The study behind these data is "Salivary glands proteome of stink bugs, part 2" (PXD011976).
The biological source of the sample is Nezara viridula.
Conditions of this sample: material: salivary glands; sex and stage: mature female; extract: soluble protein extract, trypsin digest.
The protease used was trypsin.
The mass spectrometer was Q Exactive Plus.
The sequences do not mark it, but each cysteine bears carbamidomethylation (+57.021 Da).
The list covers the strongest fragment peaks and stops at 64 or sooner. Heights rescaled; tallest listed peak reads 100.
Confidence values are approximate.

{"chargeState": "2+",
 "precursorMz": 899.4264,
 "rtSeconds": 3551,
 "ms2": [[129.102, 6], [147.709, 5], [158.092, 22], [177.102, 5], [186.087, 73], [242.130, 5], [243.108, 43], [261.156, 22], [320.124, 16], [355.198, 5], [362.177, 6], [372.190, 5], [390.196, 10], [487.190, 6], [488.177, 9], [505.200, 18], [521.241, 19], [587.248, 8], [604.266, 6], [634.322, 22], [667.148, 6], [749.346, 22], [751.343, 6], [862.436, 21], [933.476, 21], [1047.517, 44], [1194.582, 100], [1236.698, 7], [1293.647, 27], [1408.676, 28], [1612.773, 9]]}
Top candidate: NAGFDVFNALDLMENK, very strong, 99%
Modifications: none
Elemental formula: C79H120N20O26S
Monoisotopic mass: 1796.8403 Da
Matched intensity: 94%
Backbone bonds with an ion: 12 of 15
Protein: Glycylpeptide N-tetradecanoyltransferase (NEZAVI_LOCUS9043, A0A9P0HD57)
Neutral mass: 1796.838 Da
Residues the ladder does not order: N1-A2, F4-D5, N15-K16
Assignments: 129.102 y1-18; 158.092 a2; 186.087 b2; 243.108 b3; 261.156 y2; 320.124 int(GFD); 372.190 y3-18; 390.196 y3; 487.190 b5-18; 488.177 b5-17; 505.200 b5; 521.241 y4; 587.248 b6-17; 604.266 b6; 634.322 y5; 749.346 y6; 751.343 b7; 862.436 y7; 933.476 y8; 1047.517 y9; 1194.582 y10; 1293.647 y11; 1408.676 b13; 1612.773 y14